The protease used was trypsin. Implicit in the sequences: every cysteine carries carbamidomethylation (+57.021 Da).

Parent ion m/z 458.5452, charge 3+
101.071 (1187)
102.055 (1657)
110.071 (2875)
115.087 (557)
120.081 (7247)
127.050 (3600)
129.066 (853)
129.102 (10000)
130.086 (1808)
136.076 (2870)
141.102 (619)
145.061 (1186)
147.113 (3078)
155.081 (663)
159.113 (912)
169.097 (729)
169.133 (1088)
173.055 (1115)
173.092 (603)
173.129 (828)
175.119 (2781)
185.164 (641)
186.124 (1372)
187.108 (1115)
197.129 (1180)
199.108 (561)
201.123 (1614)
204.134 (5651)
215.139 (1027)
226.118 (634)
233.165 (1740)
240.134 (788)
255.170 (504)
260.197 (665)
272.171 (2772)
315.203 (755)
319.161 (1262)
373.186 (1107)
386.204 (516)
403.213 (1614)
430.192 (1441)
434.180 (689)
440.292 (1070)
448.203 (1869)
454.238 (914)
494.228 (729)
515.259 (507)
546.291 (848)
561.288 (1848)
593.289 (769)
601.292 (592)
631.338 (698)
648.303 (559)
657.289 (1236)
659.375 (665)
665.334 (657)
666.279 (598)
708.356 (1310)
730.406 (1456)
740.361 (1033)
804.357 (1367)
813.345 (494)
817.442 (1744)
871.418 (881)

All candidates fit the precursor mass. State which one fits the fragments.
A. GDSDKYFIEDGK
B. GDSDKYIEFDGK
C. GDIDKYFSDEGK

It is A, GDSDKYFIEDGK. Matched b and y ions: 11 for A, 8 for B and 5 for C.

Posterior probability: 99%
Fragment assignments:
- imm E, 102.055
- imm F, 120.081
- y1-H2O, 129.102
- y1-NH3, 130.086
- imm Y, 136.076
- a2, 145.061
- y1, 147.113
- b2, 173.055
- y2-H2O, 186.124
- y2-NH3, 187.108
- y2, 204.134
- y3, 319.161
- y4-H2O, 430.192
- y4, 448.203
- SDKY internal, 494.228
- y5, 561.288
- y10(2+), 601.292
- b6, 666.279
- y6, 708.356
- b7, 813.345
- y7, 871.418